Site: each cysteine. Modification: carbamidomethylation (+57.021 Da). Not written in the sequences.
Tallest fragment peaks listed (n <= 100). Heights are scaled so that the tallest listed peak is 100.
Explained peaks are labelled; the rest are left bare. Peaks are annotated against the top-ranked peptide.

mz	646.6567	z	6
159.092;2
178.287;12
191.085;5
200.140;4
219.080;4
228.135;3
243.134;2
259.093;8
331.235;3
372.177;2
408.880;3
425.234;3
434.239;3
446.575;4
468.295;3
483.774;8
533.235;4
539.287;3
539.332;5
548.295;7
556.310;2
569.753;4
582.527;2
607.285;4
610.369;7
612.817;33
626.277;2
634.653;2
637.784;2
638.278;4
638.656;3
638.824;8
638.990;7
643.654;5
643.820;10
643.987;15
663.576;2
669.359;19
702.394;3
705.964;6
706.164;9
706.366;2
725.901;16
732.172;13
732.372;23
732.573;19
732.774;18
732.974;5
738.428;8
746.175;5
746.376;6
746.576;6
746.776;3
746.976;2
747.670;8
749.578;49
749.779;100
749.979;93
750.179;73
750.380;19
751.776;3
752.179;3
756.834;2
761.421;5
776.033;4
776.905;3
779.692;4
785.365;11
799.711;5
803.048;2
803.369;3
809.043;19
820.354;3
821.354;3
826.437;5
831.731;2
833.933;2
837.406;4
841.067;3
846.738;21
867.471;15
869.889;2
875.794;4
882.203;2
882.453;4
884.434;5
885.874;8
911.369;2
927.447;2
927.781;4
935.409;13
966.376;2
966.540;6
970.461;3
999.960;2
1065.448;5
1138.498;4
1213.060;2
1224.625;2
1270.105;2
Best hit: no peptide assigned
Measured neutral mass: 3873.897 Da

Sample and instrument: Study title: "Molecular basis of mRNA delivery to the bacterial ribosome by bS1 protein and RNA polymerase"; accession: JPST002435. The sample originates from Escherichia coli. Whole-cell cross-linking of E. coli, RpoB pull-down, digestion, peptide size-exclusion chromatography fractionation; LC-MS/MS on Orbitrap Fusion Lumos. Experimental condition: fraction: peptide SEC fraction 5. Digestion of the proteins employed trypsin. Which instrument and fragmentation? Orbitrap Fusion Lumos and HCD.